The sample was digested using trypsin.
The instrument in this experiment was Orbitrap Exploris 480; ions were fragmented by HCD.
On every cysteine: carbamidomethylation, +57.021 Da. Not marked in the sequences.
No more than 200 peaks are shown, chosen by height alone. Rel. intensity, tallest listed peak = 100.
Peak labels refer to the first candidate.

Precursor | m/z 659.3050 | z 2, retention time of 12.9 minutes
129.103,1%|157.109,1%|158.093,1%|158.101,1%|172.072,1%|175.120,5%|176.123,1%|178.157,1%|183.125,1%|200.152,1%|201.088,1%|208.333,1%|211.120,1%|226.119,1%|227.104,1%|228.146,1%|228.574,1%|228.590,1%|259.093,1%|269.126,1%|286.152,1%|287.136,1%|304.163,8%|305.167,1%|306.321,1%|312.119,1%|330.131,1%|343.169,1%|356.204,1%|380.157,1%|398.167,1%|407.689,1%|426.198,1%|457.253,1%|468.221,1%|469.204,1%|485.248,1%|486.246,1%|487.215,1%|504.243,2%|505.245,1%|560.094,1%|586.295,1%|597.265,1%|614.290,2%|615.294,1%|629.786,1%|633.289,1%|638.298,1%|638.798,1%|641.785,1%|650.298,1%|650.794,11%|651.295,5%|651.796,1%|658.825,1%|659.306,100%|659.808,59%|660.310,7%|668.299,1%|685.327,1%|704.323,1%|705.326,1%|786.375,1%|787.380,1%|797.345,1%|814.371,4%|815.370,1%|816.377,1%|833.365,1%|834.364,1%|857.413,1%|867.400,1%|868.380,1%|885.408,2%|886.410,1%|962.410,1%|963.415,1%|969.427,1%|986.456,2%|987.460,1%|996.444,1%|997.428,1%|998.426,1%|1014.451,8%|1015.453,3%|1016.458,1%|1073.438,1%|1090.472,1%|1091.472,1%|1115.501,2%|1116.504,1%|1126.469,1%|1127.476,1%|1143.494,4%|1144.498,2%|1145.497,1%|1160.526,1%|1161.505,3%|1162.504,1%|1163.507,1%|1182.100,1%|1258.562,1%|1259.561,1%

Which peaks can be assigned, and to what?
157.109: y_1-H2O | 158.093: y_1-NH3 | 175.120: y_1 | 176.123: y_1 isotope | 200.152: a_2 | 201.088: internal EA | 211.120: b_2-NH3 | 228.146: b_2 | 259.093: internal EE | 286.152: y_2-H2O | 287.136: y_2-NH3 | 304.163: y_2 | 305.167: y_2 isotope | 312.119: internal EEA-H2O | 330.131: internal EEA | 343.169: b_6++ | 356.204: b_3 | 407.689: b_7++ | 457.253: a_4 | 468.221: b_4-NH3 | 485.248: b_4 | 487.215: y_4-NH3 | 504.243: y_4 | 505.245: y_4 isotope | 586.295: a_5 | 597.265: b_5-NH3 | 614.290: b_5 | 615.294: b_5 isotope | 633.289: y_5 | 650.298: precursor-H2O++ | 650.794: precursor-NH3++ | 651.295: precursor-NH3++ isotope | 651.796: precursor-NH3++ 2nd isotope | 659.306: precursor++ | 659.808: precursor++ isotope | 660.310: precursor++ 2nd isotope | 668.299: b_6-NH3 | 685.327: b_6 | 704.323: y_6 | 705.326: y_6 isotope | 786.375: a_7 | 787.380: a_7 isotope | 797.345: b_7-NH3 | 814.371: b_7 | 815.370: b_7 isotope | 816.377: b_7 2nd isotope | 833.365: y_7 | 834.364: y_7 isotope | 857.413: a_8 | 867.400: b_8-H2O | 868.380: b_8-NH3 | 885.408: b_8 | 886.410: b_8 isotope | 962.410: y_8 | 963.415: y_8 isotope | 986.456: a_9 | 987.460: a_9 isotope | 996.444: b_9-H2O | 997.428: b_9-NH3 | 998.426: b_9-NH3 isotope | 1014.451: b_9 | 1015.453: b_9 isotope | 1016.458: b_9 2nd isotope | 1073.438: y_9-NH3 | 1090.472: y_9 | 1091.472: y_9 isotope | 1115.501: a_10 | 1116.504: a_10 isotope | 1126.469: b_10-NH3 | 1127.476: b_10-NH3 isotope | 1143.494: b_10 | 1144.498: b_10 isotope | 1145.497: b_10 2nd isotope | 1161.505: y_10 | 1162.504: y_10 isotope | 1163.507: y_10 2nd isotope

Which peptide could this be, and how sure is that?
RAQEEAEAEER 0.99

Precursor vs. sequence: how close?
That is an error of -0.2 ppm, since the calculated m/z is 659.3051.

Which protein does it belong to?
Neurosecretory protein VGF (VGF, O15240), residues 585 to 595.

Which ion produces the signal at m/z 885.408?
m/z 885.408 is labelled b_8, which refers to the first 8 residues (RAQEEAEA), charge 1+.

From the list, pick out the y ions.
y1, y2, y4, y5, y6, y7, y8, y9 and y10.